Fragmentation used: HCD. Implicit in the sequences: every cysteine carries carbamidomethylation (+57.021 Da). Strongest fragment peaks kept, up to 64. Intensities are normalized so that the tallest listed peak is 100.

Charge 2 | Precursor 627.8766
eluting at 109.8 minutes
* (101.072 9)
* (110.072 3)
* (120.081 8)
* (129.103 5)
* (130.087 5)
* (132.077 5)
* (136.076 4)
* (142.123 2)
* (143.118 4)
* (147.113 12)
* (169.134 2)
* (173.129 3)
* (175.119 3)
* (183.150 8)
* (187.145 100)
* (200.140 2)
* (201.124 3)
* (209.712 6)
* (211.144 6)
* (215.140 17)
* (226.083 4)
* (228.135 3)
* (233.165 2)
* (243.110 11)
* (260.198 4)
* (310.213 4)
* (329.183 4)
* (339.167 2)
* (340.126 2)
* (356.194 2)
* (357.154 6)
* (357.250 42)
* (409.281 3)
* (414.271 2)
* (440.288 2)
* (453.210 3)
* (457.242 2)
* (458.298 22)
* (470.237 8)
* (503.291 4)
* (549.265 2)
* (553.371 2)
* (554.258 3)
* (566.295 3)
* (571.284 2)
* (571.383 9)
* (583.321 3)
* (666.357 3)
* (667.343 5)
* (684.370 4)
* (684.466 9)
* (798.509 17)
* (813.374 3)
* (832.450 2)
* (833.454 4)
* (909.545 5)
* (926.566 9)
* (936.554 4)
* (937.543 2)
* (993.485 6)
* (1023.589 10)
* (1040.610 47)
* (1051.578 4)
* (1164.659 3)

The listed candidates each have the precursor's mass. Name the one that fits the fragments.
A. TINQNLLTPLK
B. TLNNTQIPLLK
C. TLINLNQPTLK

The answer is A, TINQNLLTPLK. For the b and y ions, the match counts are 14 for A, 6 for B and 5 for C.

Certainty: 0.99
Assigned peaks:
| m/z | ion |
|---|---|
| 101.07 | Imm-Q |
| 129.10 | y_1-H2O |
| 130.09 | y_1-NH3 |
| 147.11 | y_1 |
| 183.15 | internal-PL-CO |
| 187.15 | a_2 |
| 200.14 | internal-IN-CO |
| 211.14 | internal-PL |
| 215.14 | b_2 |
| 228.14 | internal-IN |
| 243.11 | internal-NQ |
| 260.20 | y_2 |
| 329.18 | b_3 |
| 356.19 | internal-INQ |
| 357.15 | internal-NQN |
| 357.25 | y_3 |
| 440.29 | y_4-H2O |
| 457.24 | b_4 |
| 458.30 | y_4 |
| 470.24 | internal-INQN |
| 553.37 | y_5-H2O |
| 554.26 | b_5-NH3 |
| 571.28 | b_5 |
| 571.38 | y_5 |
| 666.36 | b_6-H2O |
| 667.34 | b_6-NH3 |
| 684.37 | b_6 |
| 684.47 | y_6 |
| 798.51 | y_7 |
| 909.55 | y_8-NH3 |
| 926.57 | y_8 |
| 1023.59 | y_9-NH3 |
| 1040.61 | y_9 |